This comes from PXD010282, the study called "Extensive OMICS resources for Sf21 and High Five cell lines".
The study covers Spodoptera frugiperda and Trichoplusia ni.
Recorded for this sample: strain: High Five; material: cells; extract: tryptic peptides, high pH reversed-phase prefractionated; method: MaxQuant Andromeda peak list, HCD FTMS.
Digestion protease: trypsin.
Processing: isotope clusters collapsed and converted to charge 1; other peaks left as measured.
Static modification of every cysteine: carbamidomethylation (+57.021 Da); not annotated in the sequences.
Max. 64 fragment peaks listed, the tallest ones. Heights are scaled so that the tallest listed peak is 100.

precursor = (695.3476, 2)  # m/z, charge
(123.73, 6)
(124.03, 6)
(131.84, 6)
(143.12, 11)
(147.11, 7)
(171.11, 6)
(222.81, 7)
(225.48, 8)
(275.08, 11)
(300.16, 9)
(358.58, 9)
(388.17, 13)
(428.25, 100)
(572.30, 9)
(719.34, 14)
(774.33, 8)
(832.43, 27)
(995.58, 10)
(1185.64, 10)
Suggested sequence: AVCNLIM[Oxidation]GSPPSK (prob. 99%)
Mods: oxidation on M7; Formula: C58H100N16O19S2; Bond coverage: 6 of 12; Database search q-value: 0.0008; Protein: RNA-binding protein pno1 (LOC113494309, A0A7E5VJL9); Protein positions: 226-238; Protein's organism: Trichoplusia ni; Observed mass: 1388.681 Da
Peak labels: a2 143.12, y1 147.11, b2 171.11, internal-CNL 388.17, y4 428.25, y6 572.30, y7 719.34, y8 832.43